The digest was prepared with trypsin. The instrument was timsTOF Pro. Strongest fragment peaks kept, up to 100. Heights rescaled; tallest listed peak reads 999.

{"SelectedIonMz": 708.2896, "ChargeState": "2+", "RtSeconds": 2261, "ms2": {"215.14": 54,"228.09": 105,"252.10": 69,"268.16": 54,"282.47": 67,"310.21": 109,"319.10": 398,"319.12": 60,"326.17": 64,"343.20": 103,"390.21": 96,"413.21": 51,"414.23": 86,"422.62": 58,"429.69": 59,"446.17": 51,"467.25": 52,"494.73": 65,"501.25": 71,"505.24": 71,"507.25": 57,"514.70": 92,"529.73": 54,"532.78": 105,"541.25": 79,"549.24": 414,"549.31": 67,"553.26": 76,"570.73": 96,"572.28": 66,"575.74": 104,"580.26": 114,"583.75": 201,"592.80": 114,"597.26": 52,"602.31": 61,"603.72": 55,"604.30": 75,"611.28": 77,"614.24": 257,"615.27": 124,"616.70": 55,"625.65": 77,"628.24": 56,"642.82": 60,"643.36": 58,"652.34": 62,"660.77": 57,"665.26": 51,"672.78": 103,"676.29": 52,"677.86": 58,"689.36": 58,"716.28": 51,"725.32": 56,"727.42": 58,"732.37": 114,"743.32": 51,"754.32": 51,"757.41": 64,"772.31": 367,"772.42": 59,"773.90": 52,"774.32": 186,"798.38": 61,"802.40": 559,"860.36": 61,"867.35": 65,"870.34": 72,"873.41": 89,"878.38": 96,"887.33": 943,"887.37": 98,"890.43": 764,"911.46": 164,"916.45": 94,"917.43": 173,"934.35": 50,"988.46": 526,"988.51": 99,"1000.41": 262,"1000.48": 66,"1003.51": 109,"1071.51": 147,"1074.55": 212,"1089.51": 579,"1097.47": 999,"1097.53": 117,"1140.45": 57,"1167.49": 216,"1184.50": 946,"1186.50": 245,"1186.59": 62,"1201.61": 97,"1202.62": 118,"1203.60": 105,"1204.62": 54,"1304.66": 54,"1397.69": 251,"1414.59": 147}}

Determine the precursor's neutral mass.
Result 1414.565 Da; calc: (m/z − 1.00728) × 2.

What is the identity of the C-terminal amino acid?
Lysine [K].

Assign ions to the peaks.
y(4) (614.24) | y(6) +GT (772.31) | y(7) +D (887.33) | y(8) +I (1000.41) | y(9) +P (1097.47) | y(9)++ (549.24) | y(10) +S (1184.50) | y(11)++ +C(+57.02) (672.78) | b(3) +AC(+57.02)S (319.10) | y(10)-NH3 (1167.49) | y(10)-H2O++ (583.75) | internal PID (326.17)

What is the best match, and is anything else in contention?
AC(+57.02)SPIDGTC(+57.02)FC(+57.02)K
Probability: 99%
Runners-up: none close
Probably co-isolated: TLQAISAQVDQSR, charge 2, m/z 708.87; its peaks: b(2) (215.14) | y(3) (390.21) | b(4) (414.23) | y(4) (505.24) | y(5) (604.30) | y(8) (890.43) | y(9) (1003.51) | y(10) (1074.55)